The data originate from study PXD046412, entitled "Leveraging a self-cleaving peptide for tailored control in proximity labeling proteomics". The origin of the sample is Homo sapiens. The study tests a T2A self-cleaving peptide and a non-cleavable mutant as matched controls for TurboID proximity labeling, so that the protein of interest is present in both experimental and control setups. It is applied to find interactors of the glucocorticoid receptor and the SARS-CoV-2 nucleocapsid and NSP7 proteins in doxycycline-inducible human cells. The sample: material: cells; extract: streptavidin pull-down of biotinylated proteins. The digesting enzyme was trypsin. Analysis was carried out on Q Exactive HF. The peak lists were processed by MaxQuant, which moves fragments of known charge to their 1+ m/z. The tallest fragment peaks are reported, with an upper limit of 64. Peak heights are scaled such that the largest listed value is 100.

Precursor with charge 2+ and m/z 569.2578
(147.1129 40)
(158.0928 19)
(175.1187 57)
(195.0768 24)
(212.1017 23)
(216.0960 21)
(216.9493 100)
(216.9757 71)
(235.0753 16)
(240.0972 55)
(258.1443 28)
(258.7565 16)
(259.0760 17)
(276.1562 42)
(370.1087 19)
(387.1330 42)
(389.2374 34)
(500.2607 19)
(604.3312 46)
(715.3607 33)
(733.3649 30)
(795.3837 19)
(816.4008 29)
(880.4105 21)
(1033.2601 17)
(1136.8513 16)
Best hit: EQM[Oxidation]ESQLEK
Match probability: 99%
Theoretical neutral mass: 1136.5020 Da
Matched intensity: 42%
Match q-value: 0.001
Protein's organism: Homo sapiens
Neutral mass: 1136.501 Da
Peak identities: y1 147.1129, internal-SQ 216.0960, b2-18 240.0972, y2-18 258.1443, y2 276.1562, b3-18 387.1330, y3 389.2374, y5 604.3312, y6-18 715.3607, y7 880.4105